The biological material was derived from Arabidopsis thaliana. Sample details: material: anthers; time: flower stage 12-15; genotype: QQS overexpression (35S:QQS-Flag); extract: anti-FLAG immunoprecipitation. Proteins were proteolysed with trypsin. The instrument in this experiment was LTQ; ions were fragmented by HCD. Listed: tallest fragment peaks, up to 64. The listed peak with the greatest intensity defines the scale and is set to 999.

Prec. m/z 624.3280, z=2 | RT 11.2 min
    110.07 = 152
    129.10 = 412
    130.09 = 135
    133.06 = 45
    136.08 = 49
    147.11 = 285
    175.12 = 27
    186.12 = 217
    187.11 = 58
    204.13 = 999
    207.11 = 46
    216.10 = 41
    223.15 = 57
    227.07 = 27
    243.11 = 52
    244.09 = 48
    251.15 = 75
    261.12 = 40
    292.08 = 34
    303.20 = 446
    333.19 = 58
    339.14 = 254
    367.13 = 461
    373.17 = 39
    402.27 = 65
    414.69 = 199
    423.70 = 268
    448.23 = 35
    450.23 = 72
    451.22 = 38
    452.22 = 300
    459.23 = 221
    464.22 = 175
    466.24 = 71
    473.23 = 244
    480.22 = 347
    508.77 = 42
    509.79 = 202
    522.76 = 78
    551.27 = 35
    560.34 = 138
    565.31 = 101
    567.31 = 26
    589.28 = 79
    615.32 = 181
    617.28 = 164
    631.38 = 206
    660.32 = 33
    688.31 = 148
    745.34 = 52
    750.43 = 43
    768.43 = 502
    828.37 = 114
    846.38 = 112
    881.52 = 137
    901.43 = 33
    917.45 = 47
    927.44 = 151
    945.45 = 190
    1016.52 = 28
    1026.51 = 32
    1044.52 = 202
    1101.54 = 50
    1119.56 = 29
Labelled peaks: y1 +K = 147.11, y2 +G = 204.13, y3 +V = 303.20, y4 +V = 402.27, y6 +GT = 560.34, y7 +A = 631.38, y8 +H = 768.43, y9 +I = 881.52, y10 2+ +H = 509.79, y11 2+ +D = 567.31, b4 = 367.13, b5 +I = 480.22, b6 +H = 617.28, b7 +A = 688.31, b8 +G = 745.34, b8 2+ = 373.17, b9 +T = 846.38, b9 2+ = 423.70, b10 +V = 945.45, b10 2+ = 473.23, b11 +V = 1044.52, b11 2+ = 522.76, b12 +G = 1101.54, b12 2+ = 551.27, y1-H2O = 129.10, y1-NH3 = 130.09, y2-H2O = 186.12, y2-NH3 = 187.11, y8-H2O = 750.43, b9-H2O = 828.37, b9-H2O 2+ = 414.69, b10-H2O = 927.44, b10-H2O 2+ = 464.22, b11-H2O = 1026.51, a4 = 339.14, a5 = 452.22, a6 = 589.28, a7 = 660.32, a10 = 917.45, a11 = 1016.52, p-H2O 2+ = 615.32, int(HI-CO) = 223.15, int(HI) = 251.15, imm(H) = 110.07
Best hit: GGDHIHAGTVVGK
P(correct): 99%
Molecular formula: C53H86N18O17 | Mass error: -0.3 ppm | Explained intensity: 88% | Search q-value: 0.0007 | From protein: Ribulose bisphosphate carboxylase large chain (rbcL, O03042) | Location: 322-334 | Stretches of unproven order: none